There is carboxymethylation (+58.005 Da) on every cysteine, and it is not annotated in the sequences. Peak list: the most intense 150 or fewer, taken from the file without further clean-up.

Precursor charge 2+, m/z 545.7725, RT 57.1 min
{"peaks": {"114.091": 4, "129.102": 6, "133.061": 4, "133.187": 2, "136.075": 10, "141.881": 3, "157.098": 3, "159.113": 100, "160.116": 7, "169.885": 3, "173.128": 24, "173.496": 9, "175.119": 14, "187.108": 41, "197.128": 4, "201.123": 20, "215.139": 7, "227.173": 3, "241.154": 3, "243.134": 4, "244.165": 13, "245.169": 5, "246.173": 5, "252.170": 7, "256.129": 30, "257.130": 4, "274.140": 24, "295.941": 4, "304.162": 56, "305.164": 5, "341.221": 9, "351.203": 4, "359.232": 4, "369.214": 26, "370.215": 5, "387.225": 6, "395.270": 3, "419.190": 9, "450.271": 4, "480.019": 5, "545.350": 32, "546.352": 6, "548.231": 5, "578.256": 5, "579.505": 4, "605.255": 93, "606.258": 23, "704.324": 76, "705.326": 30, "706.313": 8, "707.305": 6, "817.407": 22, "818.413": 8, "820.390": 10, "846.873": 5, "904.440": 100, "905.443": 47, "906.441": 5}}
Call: SVSLVGEDER
Assignment confidence: near certain
Modifications: none | Source protein: Probable ATP-dependent RNA helicase DDX27 (DDX27, Q96GQ7) | Location: 532-541
Fragment ions: 175.119: y1 | 304.162: y2 | 419.190: y3 | 548.231: y4 | 605.255: y5 | 704.324: y6 | 817.407: y7 | 904.440: y8 | 187.108: b2 | 274.140: b3 | 387.225: b4 | 256.129: b3-H2O | 369.214: b4-H2O | 159.113: a2 | 359.232: a4 | 129.102: internal-VG-CO | 157.098: internal-VG | 173.128: internal-SL-CO | 201.123: internal-SL | 160.116: a2 isotope | 257.130: b3-H2O isotope | 305.164: y2 isotope | 370.215: b4-H2O isotope | 606.258: y5 isotope | 705.326: y6 isotope | 818.413: y7 isotope | 905.443: y8 isotope | 906.441: y8 2nd isotope

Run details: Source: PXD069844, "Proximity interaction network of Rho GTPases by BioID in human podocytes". This sample is of Homo sapiens origin. Sample details: material: immortalized podocytes, streptavidin pulldown. Digest: trypsin. Mass spectrometer used: Orbitrap Fusion.